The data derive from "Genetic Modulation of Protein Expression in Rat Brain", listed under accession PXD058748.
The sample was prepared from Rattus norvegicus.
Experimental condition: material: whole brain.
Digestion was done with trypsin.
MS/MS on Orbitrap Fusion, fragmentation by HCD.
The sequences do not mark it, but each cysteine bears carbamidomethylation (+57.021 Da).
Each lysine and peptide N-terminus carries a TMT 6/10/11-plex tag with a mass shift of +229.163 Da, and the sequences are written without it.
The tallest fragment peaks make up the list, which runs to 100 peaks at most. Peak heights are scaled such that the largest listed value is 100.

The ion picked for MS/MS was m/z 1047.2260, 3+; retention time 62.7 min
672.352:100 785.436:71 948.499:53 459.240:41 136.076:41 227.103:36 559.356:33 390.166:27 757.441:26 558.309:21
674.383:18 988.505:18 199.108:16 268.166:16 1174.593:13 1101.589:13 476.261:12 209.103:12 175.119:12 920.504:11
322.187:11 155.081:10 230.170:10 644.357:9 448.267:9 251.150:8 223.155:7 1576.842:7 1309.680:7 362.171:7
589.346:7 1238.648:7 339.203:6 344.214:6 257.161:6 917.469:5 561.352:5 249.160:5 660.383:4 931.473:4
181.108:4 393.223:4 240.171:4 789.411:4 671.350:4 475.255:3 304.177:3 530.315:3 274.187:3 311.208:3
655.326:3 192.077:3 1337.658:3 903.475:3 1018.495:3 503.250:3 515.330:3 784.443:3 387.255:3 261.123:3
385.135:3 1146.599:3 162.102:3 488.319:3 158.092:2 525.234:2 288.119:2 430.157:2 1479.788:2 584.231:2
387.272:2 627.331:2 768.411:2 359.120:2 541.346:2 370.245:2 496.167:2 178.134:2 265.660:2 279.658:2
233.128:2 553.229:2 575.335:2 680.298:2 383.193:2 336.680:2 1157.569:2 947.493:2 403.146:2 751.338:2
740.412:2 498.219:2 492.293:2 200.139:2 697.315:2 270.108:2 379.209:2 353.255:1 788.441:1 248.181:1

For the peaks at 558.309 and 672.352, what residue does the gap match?
The spacing comes out at 114.043. That corresponds to asparagine (N), residue mass 114.043.

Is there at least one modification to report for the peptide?
No, none.

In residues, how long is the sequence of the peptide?
The peptide is 26 residues long.

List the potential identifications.
NDVNIYPEYILPGIAHLAQDDATIVR
Confidence: almost certain

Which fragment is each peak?
175.119 → y1
274.187 → y2
387.272 → y3
488.319 → y4
559.356 → y5
674.383 → y6
789.411 → y7
917.469 → y8
988.505 → y9
1101.589 → y10
1238.648 → y11
1309.680 → y12
1479.788 → y14
1576.842 → y15
344.214 → b1
459.240 → b2
558.309 → b3
672.352 → b4
785.436 → b5
948.499 → b6
1174.593 → b8
1337.658 → b9
158.092 → y1-NH3
257.161 → y2-NH3
370.245 → y3-NH3
541.346 → y5-H2O
655.326 → b4-NH3
768.411 → b5-NH3
931.473 → b6-NH3
1157.569 → b8-NH3
530.315 → a3
644.357 → a4
757.441 → a5
920.504 → a6
1146.599 → a8
155.081 → int(PG)
181.108 → int(AH-CO)
199.108 → int(PE-CO)
209.103 → int(AH)
223.155 → int(HL-CO)
227.103 → int(PE)
233.128 → int(YP-CO)
251.150 → int(HL)
261.123 → int(YP)
268.166 → int(LPG)
270.108 → int(DAT-H2O)
288.119 → int(DAT)
322.187 → int(IAH)
339.203 → int(PGIA)
359.120 → int(QDD)
379.209 → int(GIAH)
390.166 → int(YPE)
393.223 → int(AHLA)
403.146 → int(DDAT)
430.157 → int(AQDD)
476.261 → int(PGIAH)
503.250 → int(IYPE)
553.229 → int(YPEY)
589.346 → int(PGIAHL)
136.076 → immonium Y
230.170 → cleaved tag

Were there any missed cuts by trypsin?
None present.

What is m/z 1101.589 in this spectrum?
That's y10 at m/z 1101.589, in other words the last 10 residues (LAQDDATIVR), charge 1+.